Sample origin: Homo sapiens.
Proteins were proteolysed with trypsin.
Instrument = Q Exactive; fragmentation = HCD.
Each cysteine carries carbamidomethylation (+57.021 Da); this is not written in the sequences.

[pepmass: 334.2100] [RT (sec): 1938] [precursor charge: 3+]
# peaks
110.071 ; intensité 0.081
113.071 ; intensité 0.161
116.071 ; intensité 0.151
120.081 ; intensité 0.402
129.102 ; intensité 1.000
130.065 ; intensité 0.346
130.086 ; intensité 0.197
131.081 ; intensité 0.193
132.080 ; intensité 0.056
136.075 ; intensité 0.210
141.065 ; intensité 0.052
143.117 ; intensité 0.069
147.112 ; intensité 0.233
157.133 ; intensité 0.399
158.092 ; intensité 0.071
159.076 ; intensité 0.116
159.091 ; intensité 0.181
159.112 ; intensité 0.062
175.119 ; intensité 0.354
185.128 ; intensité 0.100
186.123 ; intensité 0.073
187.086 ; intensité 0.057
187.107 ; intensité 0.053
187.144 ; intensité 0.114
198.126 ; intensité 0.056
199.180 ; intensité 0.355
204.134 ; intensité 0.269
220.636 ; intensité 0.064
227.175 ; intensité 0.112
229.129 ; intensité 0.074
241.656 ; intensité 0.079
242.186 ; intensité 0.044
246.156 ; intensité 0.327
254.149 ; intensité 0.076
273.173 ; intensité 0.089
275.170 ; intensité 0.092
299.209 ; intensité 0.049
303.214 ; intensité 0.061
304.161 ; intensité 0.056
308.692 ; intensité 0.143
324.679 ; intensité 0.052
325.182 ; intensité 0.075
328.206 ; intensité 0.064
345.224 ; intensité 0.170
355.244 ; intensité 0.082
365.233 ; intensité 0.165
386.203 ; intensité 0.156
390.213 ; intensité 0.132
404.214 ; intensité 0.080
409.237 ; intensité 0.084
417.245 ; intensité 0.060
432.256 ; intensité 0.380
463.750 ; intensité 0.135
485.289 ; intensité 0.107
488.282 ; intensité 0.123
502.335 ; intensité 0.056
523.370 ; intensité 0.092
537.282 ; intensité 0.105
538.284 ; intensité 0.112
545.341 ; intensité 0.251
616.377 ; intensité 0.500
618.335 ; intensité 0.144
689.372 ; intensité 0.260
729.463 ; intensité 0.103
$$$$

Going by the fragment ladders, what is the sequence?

The uncharged mass of the precursor at m/z 334.2100 (3+) is 999.608 Da.

y ladder, starting at 19.018 for water plus a proton, read from the C-terminus:
y1 147.112: +128.094 = K
y2 303.214: +156.102 = R
y3 432.256: +129.042 = E
y4 545.341: +113.085 = L/I
y5 616.377: +71.036 = A
y6 729.463: +113.086 = L/I
Interval from the last y ion to the full peptide (MH+): 271.15 = residues not identified by this step

Together the steps give <gap 271.15>LALERK, with each open stretch written as its mass. Each L may be isoleucine.

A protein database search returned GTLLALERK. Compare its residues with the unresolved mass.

Gap 271.15 -> GTL (271.153)
Peptide mass: 999.608 Da (calculated).

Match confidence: 0.99
Assigned peaks: y(1)-H2O (129.102) | y(1)-NH3 (130.086) | a(2) (131.081) | b(2)-H2O (141.065) | y(1) (147.112) | b(2) (159.076) | b(3)-H2O (254.149) | y(4)(2+) (273.173) | y(2) (303.214) | y(5)(2+) (308.692) | prec-H2O(3+) (328.206) | y(6)(2+) (365.233) | y(3) (432.256) | y(4) (545.341) | y(5) (616.377) | y(6) (729.463)